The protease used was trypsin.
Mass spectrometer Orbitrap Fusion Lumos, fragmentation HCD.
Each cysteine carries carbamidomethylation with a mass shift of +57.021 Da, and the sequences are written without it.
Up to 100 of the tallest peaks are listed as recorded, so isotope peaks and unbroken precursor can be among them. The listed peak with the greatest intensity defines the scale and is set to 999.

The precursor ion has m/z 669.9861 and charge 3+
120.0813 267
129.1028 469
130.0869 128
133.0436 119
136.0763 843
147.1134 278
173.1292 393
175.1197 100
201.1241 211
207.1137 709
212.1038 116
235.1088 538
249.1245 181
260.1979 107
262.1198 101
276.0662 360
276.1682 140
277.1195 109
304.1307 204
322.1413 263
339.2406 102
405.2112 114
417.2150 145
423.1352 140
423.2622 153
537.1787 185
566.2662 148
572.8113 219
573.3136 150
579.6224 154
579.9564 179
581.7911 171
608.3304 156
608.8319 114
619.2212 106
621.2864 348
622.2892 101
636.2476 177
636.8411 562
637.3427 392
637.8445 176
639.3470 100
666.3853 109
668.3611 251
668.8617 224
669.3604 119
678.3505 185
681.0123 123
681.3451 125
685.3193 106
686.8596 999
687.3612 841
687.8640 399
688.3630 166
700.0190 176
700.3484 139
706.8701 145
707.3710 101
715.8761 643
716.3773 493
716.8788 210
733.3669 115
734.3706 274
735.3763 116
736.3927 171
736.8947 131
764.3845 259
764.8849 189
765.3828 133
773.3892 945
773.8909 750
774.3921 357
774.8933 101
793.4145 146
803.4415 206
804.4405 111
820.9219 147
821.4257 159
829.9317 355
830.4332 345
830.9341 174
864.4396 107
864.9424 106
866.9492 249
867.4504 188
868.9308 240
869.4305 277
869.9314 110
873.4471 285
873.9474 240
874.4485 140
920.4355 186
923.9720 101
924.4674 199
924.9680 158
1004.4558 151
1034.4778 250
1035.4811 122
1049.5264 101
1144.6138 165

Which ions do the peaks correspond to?
175.1197 is y1 +R; 276.1682 is y2 +T; 405.2112 is y3 +E; 621.2864 is y5 +TD; 734.3706 is y6 +I; 920.4355 is y8 +GE; 1034.4778 is y9 +N; 581.7911 is y10(2+) +K; 686.8596 is y12(2+) +PL; 736.3927 is y13(2+) +V; 793.4145 is y14(2+) +N; 866.9492 is y15(2+) +F; 924.4674 is y16(2+) +D; 276.0662 is b2 +CD; 423.1352 is b3 +F; 537.1787 is b4 +N; 636.2476 is b5 +V; 678.3505 is y12-NH3(2+); 619.2212 is b5-NH3; 133.0436 is a1; 339.2406 is internal-PLK; 639.3470 is internal-PLKNGE; 120.0813 is F immonium; 622.2892 is y5 isotope; 687.3612 is y12(2+) isotope; 687.8640 is y12(2+) 2nd isotope; 688.3630 is y12(2+) 3rd isotope; 735.3763 is y6 isotope; 736.8947 is y13(2+) isotope; 867.4504 is y15(2+) isotope; 924.9680 is y16(2+) isotope; 1035.4811 is y9 isotope

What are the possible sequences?
CDFNVPLKNGEITDETR (99%)
Likely interfering peptide: YASLMGPNTSLDGTGAGGNIHKDYIK (4+), giving 147.1134 is y1; 235.1088 is b2; 260.1979 is y2; 322.1413 is b3; 423.2622 is y3; 566.2662 is b5; 666.3853 is y5; 803.4415 is y6; 1144.6138 is y10